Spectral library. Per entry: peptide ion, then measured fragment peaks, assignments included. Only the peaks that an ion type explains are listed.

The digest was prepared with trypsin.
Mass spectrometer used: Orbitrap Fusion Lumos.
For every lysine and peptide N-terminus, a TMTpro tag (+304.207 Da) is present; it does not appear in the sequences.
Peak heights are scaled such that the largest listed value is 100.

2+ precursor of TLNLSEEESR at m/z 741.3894
158.09	16	y(1)-NH3
175.12	26	y(1)
245.12	14	y(2)-NH3
262.15	100	y(2)
305.21	10	cleaved tag
374.16	9	y(3)-NH3
391.19	31	y(3)
406.26	32	b(1)
519.35	21	b(2)
520.23	53	y(4)
633.39	62	b(3)
649.28	12	y(5)
736.31	13	y(6)
746.47	21	b(4)
833.50	15	b(5)
849.39	13	y(7)
850.40	14	y(7) iso1
946.41	10	y(8)-NH3
962.55	22	b(6)
963.44	14	y(8)
963.55	23	b(6) iso1
964.44	16	y(8) iso1
1076.52	12	y(9)
1091.59	19	b(7)
1092.59	23	b(7) iso1
1220.62	16	b(8)
Estimated confidence: almost certain